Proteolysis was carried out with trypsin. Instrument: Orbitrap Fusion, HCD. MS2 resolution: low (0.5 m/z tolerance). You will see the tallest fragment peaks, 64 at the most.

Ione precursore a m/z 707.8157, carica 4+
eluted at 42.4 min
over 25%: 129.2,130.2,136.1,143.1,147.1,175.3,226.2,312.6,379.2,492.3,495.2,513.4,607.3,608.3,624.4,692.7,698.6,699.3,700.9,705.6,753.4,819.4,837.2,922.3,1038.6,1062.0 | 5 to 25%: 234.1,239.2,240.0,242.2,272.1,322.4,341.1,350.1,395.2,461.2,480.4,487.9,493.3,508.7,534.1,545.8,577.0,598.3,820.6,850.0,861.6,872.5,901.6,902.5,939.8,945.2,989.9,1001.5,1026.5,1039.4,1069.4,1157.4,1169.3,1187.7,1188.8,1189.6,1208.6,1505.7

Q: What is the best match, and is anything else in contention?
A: HTQQEEPTENEPDHSEYAVDLGFR - 99%

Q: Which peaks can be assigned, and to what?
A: Imm-Y 136.1; y_1 or b_3-H2O++ 175.3; b_2 239.2; b_5++ 312.6; b_3-NH3 350.1; y_3 379.2; y_4 492.3; y_4 M+1 493.3; b_4 495.2; y_14+++ 545.8; y_5 607.3; y_5 M+1 608.3; b_5 624.4; y_18+++ 692.7; b_6 or y_13++ 753.4; b_14++ 837.2; y_16++ 939.8; b_16++ 945.2; y_17++ 989.9; b_17++ 1026.5; y_18++ 1038.6; b_18++ 1062.0; y_9 1069.4; b_20++ 1169.3; y_13 1505.7

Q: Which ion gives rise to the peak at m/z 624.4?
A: m/z 624.4: b_5, the first 5 residues (HTQQE), charge 1+.